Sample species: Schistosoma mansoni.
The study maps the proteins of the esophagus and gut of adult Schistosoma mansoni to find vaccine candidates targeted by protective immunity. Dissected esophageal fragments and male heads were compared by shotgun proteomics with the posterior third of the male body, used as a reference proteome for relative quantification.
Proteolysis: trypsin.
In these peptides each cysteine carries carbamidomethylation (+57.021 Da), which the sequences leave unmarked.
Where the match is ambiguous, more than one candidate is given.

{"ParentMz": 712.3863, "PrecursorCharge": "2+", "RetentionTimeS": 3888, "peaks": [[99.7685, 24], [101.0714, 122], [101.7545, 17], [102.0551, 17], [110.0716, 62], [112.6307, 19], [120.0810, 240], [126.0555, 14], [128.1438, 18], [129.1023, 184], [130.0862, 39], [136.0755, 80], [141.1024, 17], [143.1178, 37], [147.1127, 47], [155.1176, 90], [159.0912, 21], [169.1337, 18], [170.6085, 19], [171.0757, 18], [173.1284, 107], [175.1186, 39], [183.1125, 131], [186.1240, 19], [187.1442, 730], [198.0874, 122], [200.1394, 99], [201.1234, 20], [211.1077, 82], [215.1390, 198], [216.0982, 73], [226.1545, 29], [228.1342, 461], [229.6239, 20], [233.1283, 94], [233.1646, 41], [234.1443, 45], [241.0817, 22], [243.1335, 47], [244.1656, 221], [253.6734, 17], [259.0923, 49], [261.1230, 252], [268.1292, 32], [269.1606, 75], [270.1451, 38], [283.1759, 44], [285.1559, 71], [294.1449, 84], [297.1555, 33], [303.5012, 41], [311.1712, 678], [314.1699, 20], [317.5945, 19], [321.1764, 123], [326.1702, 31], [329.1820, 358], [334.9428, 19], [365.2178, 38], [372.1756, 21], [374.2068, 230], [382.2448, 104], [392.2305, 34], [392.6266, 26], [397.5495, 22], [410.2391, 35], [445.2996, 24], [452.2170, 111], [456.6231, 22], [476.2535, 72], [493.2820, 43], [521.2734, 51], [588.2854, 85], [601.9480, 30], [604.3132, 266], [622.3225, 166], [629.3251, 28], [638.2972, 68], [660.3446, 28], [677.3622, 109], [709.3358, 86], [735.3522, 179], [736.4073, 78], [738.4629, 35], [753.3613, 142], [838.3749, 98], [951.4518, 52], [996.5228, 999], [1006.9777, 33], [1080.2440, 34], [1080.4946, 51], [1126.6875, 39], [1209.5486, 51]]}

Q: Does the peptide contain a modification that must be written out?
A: None to report.

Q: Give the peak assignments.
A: 147.1127 = y1; 244.1656 = y2; 476.2535 = y4; 736.4073 = y6; 996.5228 = y8; 228.1342 = b2; 329.1820 = b3; 129.1023 = y1-18; 130.0862 = y1-17; 226.1545 = y2-18; 211.1077 = b2-17; 311.1712 = b3-18; 410.2391 = b4-18; 200.1394 = a2; 374.2068 = internal PYL; 521.2734 = internal PYLF; 622.3225 = internal PYLFT; 753.3613 = internal PYLFTM; 120.0810 = imm F; 136.0755 = imm Y

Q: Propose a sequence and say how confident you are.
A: LNTVPYLFTMPK
Confidence in the match: 99%
Probable second peptide in the scan: TIEEIEAWMSSK, 2+, precursor 712.34. Ions: 215.1390 = b2; 234.1443 = y2; 321.1764 = y3; 452.2170 = y4; 638.2972 = y5; 709.3358 = y6; 838.3749 = y7; 1209.5486 = y10